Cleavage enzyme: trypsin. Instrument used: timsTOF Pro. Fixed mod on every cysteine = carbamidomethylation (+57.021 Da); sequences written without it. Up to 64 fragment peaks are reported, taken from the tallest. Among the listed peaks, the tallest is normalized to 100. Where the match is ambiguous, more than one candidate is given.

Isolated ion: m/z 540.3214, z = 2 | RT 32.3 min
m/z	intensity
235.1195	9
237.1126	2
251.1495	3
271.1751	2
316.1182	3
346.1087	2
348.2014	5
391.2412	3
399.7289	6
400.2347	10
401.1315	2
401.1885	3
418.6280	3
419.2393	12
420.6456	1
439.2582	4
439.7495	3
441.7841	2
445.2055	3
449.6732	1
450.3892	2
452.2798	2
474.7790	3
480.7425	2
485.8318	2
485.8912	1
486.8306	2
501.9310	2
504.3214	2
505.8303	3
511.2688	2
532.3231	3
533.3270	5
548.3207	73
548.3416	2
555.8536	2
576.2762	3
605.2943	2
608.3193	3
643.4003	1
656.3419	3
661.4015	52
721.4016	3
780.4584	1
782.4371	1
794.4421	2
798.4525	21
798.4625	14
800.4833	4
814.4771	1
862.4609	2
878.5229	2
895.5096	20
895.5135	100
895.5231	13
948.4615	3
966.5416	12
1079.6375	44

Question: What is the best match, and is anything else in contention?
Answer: LAPHLPYIR 0.99

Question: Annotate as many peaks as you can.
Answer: 548.3207 = y4; 661.4015 = y5 +L; 798.4625 = y6 +H; 399.7289 = y6²⁺; 895.5135 = y7 +P; 966.5416 = y8 +A; 419.2393 = b4; 532.3231 = b5 +L; 271.1751 = y2-NH3; 439.7495 = y7-NH3²⁺; 391.2412 = a4; 1079.6375 = precursor; 235.1195 = internal PH; 251.1495 = internal HL; 348.2014 = internal PHL; 511.2688 = internal HLPY; 608.3193 = internal PHLPY; 721.4016 = internal PHLPYI

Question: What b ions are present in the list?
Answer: b4 and b5.

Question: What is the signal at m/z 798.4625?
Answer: That's y6 at m/z 798.4625, in other words the last 6 residues (HLPYIR), charge 1+.

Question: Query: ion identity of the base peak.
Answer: m/z 895.5135 represents y7, namely the last 7 residues (PHLPYIR), charge 1+.